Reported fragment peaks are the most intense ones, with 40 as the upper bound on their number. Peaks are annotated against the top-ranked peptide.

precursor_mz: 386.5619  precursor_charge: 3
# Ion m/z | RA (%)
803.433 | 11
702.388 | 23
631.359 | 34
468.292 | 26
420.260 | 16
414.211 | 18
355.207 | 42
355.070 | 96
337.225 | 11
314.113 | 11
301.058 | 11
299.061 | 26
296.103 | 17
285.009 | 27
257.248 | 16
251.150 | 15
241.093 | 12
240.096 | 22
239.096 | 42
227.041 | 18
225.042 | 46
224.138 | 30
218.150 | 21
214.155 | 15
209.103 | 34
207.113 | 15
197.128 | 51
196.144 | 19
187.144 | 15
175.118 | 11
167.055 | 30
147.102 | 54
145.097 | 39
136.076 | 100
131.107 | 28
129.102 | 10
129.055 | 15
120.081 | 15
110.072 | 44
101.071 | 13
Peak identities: a_1 (101.071); Imm-H (110.072); y_1-H2O (129.102); Imm-Y (136.076); a_2 (214.155); y_2 (218.150); b_2-H2O (224.138); b_3-H2O (337.225); y_3 (355.207); internal YLH (414.211); y_4 (468.292); y_5 (631.359); y_6 (702.388); y_7 (803.433)
Proposed peptide: QLLTAYLHAK
Conf.: 99%
Cleavages seen: 6 of 9
Protein: Flagellar associated protein (CHLRE_12g536600v5, A0A2K3D574)
Position in protein: 154-163
Protein's organism: Chlamydomonas reinhardtii
Neutral mass: 1156.664 Da
Order not shown by the fragments: Q1-L3, A9-K10

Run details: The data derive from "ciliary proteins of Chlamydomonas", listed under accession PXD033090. Sampled organism(s): Chlamydomonas reinhardtii. Sample conditions: strain: 21gr (CC-1690, mt+); genotype: wild type; material: cilia. Enzyme: trypsin. The fragmentation method was HCD, and the measurements were made on Q Exactive HF.